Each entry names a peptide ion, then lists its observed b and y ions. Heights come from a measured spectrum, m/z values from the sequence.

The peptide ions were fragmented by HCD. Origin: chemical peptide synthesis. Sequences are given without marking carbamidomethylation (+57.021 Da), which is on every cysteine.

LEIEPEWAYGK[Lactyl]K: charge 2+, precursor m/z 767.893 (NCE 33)
147.113:11 = y(1)|243.134:100 = b(2)|347.229:8 = y(2)|356.218:14 = b(3)|
404.250:19 = y(3)|485.261:3 = b(4)|525.766:15 = y(8)^2|567.314:27 = y(4)|
638.351:20 = y(5)|824.430:23 = y(6)|953.473:9 = y(7)|1050.526:74 = y(8)|
1179.568:11 = y(9)|1292.652:10 = y(10)|1421.695:2 = y(11)

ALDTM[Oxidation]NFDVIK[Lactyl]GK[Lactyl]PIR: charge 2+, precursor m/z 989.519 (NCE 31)
175.119:30 = y(1)|185.128:10 = b(2)|288.203:3 = y(2)|300.155:10 = b(3)|
385.256:100 = y(3)|401.203:15 = b(4)|548.238:1 = b(5)|585.372:13 = y(4)|
642.393:82 = y(5)|662.281:9 = b(6)|697.337:1 = b(12)^2|789.421:2 = y(12)^2|
809.350:9 = b(7)|842.509:76 = y(6)|924.377:5 = b(8)|955.594:69 = y(7)|
1023.445:6 = b(9)|1054.662:26 = y(8)|1136.529:3 = b(10)|1169.689:79 = y(9)|
1316.757:30 = y(10)|1336.645:2 = b(11)|1430.800:27 = y(11)|1577.836:1 = y(12)|
1678.883:1 = y(13)

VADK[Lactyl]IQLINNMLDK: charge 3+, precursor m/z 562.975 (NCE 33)
147.113:9 = y(1)|171.113:11 = b(2)|262.140:22 = y(2)|286.140:4 = b(3)|
300.174:3 = b(5)^2|364.203:8 = b(6)^2|375.224:22 = y(3)|420.745:2 = b(7)^2|
424.221:2 = y(7)^2|486.256:46 = b(4)|506.264:15 = y(4)|599.340:37 = b(5)|
620.307:21 = y(5)|727.398:32 = b(6)|734.350:100 = y(6)|840.483:17 = b(7)|
847.434:48 = y(7)|960.518:29 = y(8)|1088.577:4 = y(9)|1201.661:2 = y(10)

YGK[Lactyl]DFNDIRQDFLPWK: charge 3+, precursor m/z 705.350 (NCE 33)
147.113:33 = y(1)|221.092:12 = b(2)|333.192:20 = y(2)|421.208:33 = b(3)|
430.245:100 = y(3)|536.235:8 = b(4)|543.329:5 = y(4)|601.838:35 = y(9)^2|
659.351:6 = y(10)^2|690.397:9 = y(5)|712.826:9 = b(11)^2|716.373:11 = y(11)^2|
786.360:6 = b(12)^2|789.907:24 = y(12)^2|805.424:3 = y(6)|847.420:29 = y(13)^2|
933.483:4 = y(7)|947.478:12 = y(14)^2|975.989:33 = y(15)^2|1089.584:6 = y(8)|
1424.644:4 = b(11)

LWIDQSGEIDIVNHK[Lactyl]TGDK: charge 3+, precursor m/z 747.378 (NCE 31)
147.113:45 = y(1)|262.140:41 = y(2)|300.171:100 = b(2)|319.161:13 = y(3)|
379.196:3 = y(6)^2|420.209:28 = y(4)|528.282:8 = b(4)|599.807:2 = y(10)^2|
620.325:21 = y(5)|656.340:4 = b(5)|656.349:4 = y(11)^2|749.381:28 = y(13)^2|
792.897:17 = y(14)^2|871.427:18 = y(7)|910.963:1 = b(15)^2|914.440:7 = y(16)^2|
961.486:15 = b(16)^2|970.982:26 = y(17)^2|1042.520:3 = b(9)|1047.510:1 = b(18)^2|
1083.579:7 = y(9)|1157.547:2 = b(10)|1198.606:19 = y(10)|1311.690:7 = y(11)|
1827.872:2 = y(16)

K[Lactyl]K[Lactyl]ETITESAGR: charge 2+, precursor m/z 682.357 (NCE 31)
175.119:11 = y(1)|232.140:12 = y(2)|303.178:7 = y(3)|390.210:17 = y(4)|
401.239:54 = b(2)|519.252:15 = y(5)|530.282:28 = b(3)|620.300:47 = y(6)|
631.330:9 = b(4)|733.384:25 = y(7)|744.414:3 = b(5)|834.432:52 = y(8)|
845.461:1 = b(6)|963.474:100 = y(9)|974.504:1 = b(7)|1061.536:1 = b(8)|
1132.573:1 = b(9)|1163.590:20 = y(10)|1189.595:1 = b(10)

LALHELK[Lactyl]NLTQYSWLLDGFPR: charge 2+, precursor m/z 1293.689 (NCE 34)
175.119:36 = y(1)|272.172:29 = y(2)|435.271:29 = b(4)|476.262:100 = y(4)|
564.314:55 = b(5)|677.398:21 = b(6)|817.457:21 = y(7)|877.514:39 = b(7)|
991.557:25 = b(8)|1003.536:18 = y(8)|1084.573:16 = b(18)^2|1482.738:34 = y(12)|
1595.822:17 = y(13)|1709.865:32 = y(14)|1909.981:20 = y(15)

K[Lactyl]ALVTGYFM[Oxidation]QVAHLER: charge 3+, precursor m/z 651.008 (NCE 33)
175.119:36 = y(1)|272.160:75 = b(2)|277.656:4 = y(4)^2|304.162:16 = y(2)|
385.245:100 = b(3)|417.246:23 = y(3)|484.313:6 = b(4)|500.256:9 = y(8)^2|
554.305:44 = y(4)|573.790:17 = y(9)^2|625.342:78 = y(5)|655.322:9 = y(10)^2|
683.832:23 = y(11)^2|724.410:37 = y(6)|734.356:48 = y(12)^2|783.890:14 = y(13)^2|
805.445:11 = b(7)|840.432:7 = y(14)^2|852.469:47 = y(7)|875.951:5 = y(15)^2|
999.504:22 = y(8)|1146.572:19 = y(9)|1366.657:11 = y(11)|1467.705:12 = y(12)

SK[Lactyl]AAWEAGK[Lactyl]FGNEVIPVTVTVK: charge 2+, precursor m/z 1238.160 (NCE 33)
147.113:5 = y(1)|246.181:2 = y(2)|288.155:15 = b(2)|347.229:15 = y(3)|
359.193:27 = b(3)|430.230:15 = b(4)|446.297:6 = y(4)|547.345:16 = y(5)|
616.309:6 = b(5)|646.413:1 = y(6)|743.466:100 = y(7)|745.352:8 = b(6)|
816.389:5 = b(7)|856.550:14 = y(8)|873.410:4 = b(8)|915.457:1 = b(16)^2|
955.619:6 = y(9)|1073.526:6 = b(9)|1084.661:4 = y(10)|1115.573:1 = b(20)^2|
1198.704:3 = y(11)|1220.595:2 = b(10)|1255.726:16 = y(12)|1277.616:15 = b(11)|
1402.794:19 = y(13)|1520.702:2 = b(13)|1602.910:3 = y(14)|1659.932:9 = y(15)|
1730.969:7 = y(16)|1732.854:1 = b(15)|1860.011:3 = y(17)

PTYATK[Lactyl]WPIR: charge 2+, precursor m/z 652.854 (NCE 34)
175.119:17 = y(1)|199.108:34 = b(2)|288.203:2 = y(2)|362.171:12 = b(3)|
385.256:30 = y(3)|433.208:7 = b(4)|436.753:1 = y(6)^2|534.256:2 = b(5)|
571.335:29 = y(4)|734.372:2 = b(6)|771.451:25 = y(5)|872.499:58 = y(6)|
920.451:1 = b(7)|943.536:70 = y(7)|1106.599:100 = y(8)|1207.647:62 = y(9)

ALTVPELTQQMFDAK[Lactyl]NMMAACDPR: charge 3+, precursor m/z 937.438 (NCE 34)
175.119:18 = y(1)|185.128:11 = b(2)|272.172:100 = y(2)|286.176:14 = b(3)